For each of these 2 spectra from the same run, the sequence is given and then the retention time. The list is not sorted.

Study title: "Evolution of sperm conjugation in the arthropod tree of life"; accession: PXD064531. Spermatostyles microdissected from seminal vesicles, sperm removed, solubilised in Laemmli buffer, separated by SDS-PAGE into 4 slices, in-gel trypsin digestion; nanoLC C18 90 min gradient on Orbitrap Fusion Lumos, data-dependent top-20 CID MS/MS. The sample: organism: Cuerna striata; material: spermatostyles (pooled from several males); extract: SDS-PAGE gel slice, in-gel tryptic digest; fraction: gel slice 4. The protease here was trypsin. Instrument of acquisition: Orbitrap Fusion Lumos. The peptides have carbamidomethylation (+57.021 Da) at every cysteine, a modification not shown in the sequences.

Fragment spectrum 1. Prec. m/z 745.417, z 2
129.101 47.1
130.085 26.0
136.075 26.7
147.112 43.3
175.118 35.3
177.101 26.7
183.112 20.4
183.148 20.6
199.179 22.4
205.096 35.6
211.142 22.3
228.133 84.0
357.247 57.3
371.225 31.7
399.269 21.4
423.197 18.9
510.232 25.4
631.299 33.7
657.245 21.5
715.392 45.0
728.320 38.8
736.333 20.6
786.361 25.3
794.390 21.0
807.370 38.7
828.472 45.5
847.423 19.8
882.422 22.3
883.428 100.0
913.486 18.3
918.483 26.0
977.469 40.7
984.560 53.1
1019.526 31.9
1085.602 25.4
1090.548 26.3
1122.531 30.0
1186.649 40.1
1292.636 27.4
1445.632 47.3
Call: GFVTTGVLGATEPLK
Estimated confidence: confident, 99%
Ions assigned: 129.101 [y1-H2O], 130.085 [y1-NH3], 147.112 [y1], 177.101 [a2], 205.096 [b2], 357.247 [y3], 371.225 [TGVL internal], 715.392 [y7], 828.472 [y8], 984.560 [y10], 1085.602 [y11], 1186.649 [y12]
RT: 83.6 min

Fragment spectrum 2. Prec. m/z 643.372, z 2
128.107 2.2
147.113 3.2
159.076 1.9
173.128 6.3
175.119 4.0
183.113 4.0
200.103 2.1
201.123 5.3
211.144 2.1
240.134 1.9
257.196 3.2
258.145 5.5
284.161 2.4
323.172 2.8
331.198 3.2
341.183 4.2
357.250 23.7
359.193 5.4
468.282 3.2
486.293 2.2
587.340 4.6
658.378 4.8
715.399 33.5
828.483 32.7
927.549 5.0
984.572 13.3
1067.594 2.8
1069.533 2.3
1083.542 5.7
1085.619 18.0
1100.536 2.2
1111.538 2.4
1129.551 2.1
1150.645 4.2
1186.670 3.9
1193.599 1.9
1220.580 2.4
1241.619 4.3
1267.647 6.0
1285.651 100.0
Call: VTTGVLGATEPLK
Estimated confidence: confident, 99%
Ions assigned: 147.113 [y1], 159.076 [TG internal], 173.128 [a2], 183.113 [b2-H2O], 201.123 [b2], 211.144 [PL internal], 240.134 [TGV-H2O internal], 258.145 [TGV internal], 284.161 [b3-H2O], 331.198 [a4], 341.183 [b4-H2O], 357.250 [y3], 359.193 [b4], 468.282 [y4-H2O], 486.293 [y4], 587.340 [y5], 658.378 [y6], 715.399 [y7], 828.483 [y8], 927.549 [y9], 984.572 [y10], 1085.619 [y11], 1186.670 [y12]
RT: 64.8 min